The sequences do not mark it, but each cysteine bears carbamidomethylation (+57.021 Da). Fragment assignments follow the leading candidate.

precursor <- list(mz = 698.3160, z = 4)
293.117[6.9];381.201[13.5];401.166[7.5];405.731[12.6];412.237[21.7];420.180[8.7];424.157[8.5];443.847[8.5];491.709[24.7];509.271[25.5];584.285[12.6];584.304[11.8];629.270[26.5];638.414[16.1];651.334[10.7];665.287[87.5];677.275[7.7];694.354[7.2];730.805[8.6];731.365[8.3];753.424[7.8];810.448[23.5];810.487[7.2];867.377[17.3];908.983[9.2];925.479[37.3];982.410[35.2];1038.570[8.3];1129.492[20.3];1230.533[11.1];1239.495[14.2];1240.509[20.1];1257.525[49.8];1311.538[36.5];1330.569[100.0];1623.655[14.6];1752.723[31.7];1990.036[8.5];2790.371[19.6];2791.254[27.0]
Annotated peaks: 412.237 y3 | 638.414 y5 | 753.424 y6 | 810.448 y7 | 405.731 y7^2 | 925.479 y8 | 1038.570 y9 | 584.304 y10^2 | 731.365 y12^2 | 381.201 b3 | 509.271 b4 | 867.377 b7 | 982.410 b8 | 491.709 b8^2 | 1129.492 b9 | 420.180 b10^3 | 665.287 b11^2 | 443.847 b11^3 | 730.805 b12^2 | 1623.655 b13 | 1752.723 b14 | 1240.509 b10-H2O | 1311.538 b11-H2O | 293.117 int YE | 424.157 int MYE
Candidate: RSHQDNEDFEAMYELDGDLIHQK
Estimated confidence: confident, 99%
Chemical formula: C118H176N34O43S
Precursor error: -0.1 ppm
Matched intensity: 62%
Bond coverage: 15 of 22
Order not fixed by the main ion series: R1-H3, D5-E7, H21-K23

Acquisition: The sample derives from Arabidopsis thaliana. The proteins underwent trypsin digestion. Acquired on timsTOF Pro with CID.